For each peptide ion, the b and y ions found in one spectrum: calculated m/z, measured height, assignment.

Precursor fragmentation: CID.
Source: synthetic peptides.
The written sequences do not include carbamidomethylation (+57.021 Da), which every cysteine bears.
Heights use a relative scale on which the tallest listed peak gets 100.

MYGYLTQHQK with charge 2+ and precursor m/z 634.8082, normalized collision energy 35
```text
275.171 (12) [y2]
295.111 (21) [b2]
321.172 (3) [y5^2]
352.133 (26) [b3]
377.714 (6) [y6^2]
412.230 (26) [y3]
459.246 (9) [y7^2]
487.756 (79) [y8^2]
497.726 (6) [b8^2]
515.196 (12) [b4]
540.289 (18) [y4]
561.755 (15) [b9^2]
569.288 (41) [y9^2]
628.280 (12) [b5]
641.337 (29) [y5]
729.328 (9) [b6]
754.421 (68) [y6]
857.386 (9) [b7]
917.484 (18) [y7]
974.505 (100) [y8]
994.445 (26) [b8]
1122.504 (29) [b9]
1137.569 (12) [y9]
```

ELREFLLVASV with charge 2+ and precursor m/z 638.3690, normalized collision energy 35
```text
205.118 (12) [y2]
243.134 (13) [b2]
276.155 (18) [y3]
338.177 (2) [b5^2]
375.224 (12) [y4]
399.235 (3) [b3]
451.261 (2) [b7^2]
488.308 (8) [y5]
500.795 (16) [b8^2]
517.306 (8) [y9^2]
528.278 (5) [b4]
536.313 (37) [b9^2]
573.848 (13) [y10^2]
579.830 (100) [b10^2]
601.392 (17) [y6]
675.346 (5) [b5]
748.460 (6) [y7]
788.430 (12) [b6]
877.503 (1) [y8]
901.514 (34) [b7]
1000.583 (67) [b8]
1033.604 (2) [y9]
1071.620 (31) [b9]
1146.688 (1) [y10]
```

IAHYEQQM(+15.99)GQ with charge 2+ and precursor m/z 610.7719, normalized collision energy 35
```text
204.098 (23) [y2]
322.187 (14) [b3]
351.133 (35) [y3]
371.680 (3) [b6^2]
435.709 (4) [b7^2]
479.192 (36) [y4]
485.251 (19) [b4]
509.227 (54) [b8^2]
518.711 (6) [y8^2]
537.737 (50) [b9^2]
554.230 (24) [y9^2]
614.293 (3) [b5]
736.293 (9) [y6]
742.352 (84) [b6]
870.410 (88) [b7]
899.356 (17) [y7]
1017.446 (100) [b8]
1036.415 (4) [y8]
1074.467 (70) [b9]
1107.452 (3) [y9]
```

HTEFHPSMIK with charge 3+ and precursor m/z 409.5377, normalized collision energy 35
```text
147.113 (11) [y1]
239.114 (6) [b2]
288.165 (97) [y5^2]
326.646 (50) [b5^2]
356.694 (6) [y6^2]
368.156 (17) [b3]
391.237 (19) [y3]
418.688 (6) [b7^2]
430.228 (61) [y7^2]
478.269 (11) [y4]
484.208 (31) [b8^2]
494.750 (6) [y8^2]
515.225 (22) [b4]
540.750 (47) [b9^2]
545.273 (31) [y9^2]
575.322 (100) [y5]
652.284 (28) [b5]
```

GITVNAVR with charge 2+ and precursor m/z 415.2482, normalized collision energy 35
```text
171.113 (23) [b2]
175.119 (8) [y1]
272.160 (16) [b3]
274.187 (10) [y2]
330.195 (55) [y6^2]
345.224 (7) [y3]
371.229 (14) [b4]
459.267 (40) [y4]
485.272 (2) [b5]
556.309 (5) [b6]
558.336 (25) [y5]
655.377 (8) [b7]
659.383 (100) [y6]
```

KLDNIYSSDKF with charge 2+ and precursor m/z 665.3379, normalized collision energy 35
```text
242.186 (4) [b2]
294.181 (15) [y2]
357.213 (17) [b3]
409.208 (6) [y3]
417.721 (2) [b7^2]
461.237 (2) [b8^2]
471.256 (3) [b4]
496.240 (12) [y4]
518.751 (8) [b9^2]
582.798 (52) [b10^2]
583.272 (53) [y5]
584.340 (43) [b5]
601.290 (5) [y10^2]
746.336 (43) [y6]
747.404 (54) [b6]
834.436 (22) [b7]
859.420 (11) [y7]
921.468 (19) [b8]
973.463 (31) [y8]
1036.495 (100) [b9]
1088.490 (37) [y9]
1164.589 (24) [b10]
1201.573 (33) [y10]
```